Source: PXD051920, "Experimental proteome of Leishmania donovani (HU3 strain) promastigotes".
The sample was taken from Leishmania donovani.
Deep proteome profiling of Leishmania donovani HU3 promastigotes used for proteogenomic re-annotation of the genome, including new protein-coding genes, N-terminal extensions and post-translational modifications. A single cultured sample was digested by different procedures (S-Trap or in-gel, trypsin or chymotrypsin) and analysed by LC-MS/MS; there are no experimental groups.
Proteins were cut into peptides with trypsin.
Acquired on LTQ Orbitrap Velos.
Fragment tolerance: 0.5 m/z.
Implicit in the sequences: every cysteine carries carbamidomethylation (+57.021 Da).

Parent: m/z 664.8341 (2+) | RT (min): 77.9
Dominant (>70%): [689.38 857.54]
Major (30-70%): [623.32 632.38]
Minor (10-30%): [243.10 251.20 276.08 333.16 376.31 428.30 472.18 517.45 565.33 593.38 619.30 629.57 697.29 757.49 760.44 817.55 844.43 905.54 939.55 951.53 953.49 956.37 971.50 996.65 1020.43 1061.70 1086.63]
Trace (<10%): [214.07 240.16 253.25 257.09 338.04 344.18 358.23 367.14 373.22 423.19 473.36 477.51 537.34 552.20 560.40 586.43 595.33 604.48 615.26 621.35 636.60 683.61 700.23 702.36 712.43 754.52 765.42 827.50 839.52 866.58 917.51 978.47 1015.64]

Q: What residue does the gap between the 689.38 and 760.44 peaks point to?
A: Subtraction gives 71.06, which matches the residue mass of alanine (A) (71.04).

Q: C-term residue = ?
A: Lysine (K)

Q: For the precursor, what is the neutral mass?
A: Neutral mass: 1327.654 Da; formula: (m/z − 1.00728) × 2.

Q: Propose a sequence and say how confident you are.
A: LEDNPAGPTTWK (confident)

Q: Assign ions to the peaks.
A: 333.16 y(2), 632.38 y(5), 689.38 y(6), 760.44 y(7), 857.54 y(8), 971.50 y(9), 1086.63 y(10), 243.10 b(2), 358.23 b(3), 472.18 b(4), 697.29 b(7), 615.26 y(5)-NH3, 839.52 y(8)-H2O, 953.49 y(9)-H2O, 552.20 b(5)-NH3, 623.32 b(6)-NH3, 978.47 b(10)-H2O, 473.36 b(4)+i

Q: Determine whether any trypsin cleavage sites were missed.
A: Missed cleavages: none.

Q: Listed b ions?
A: b2, b3, b4 and b7.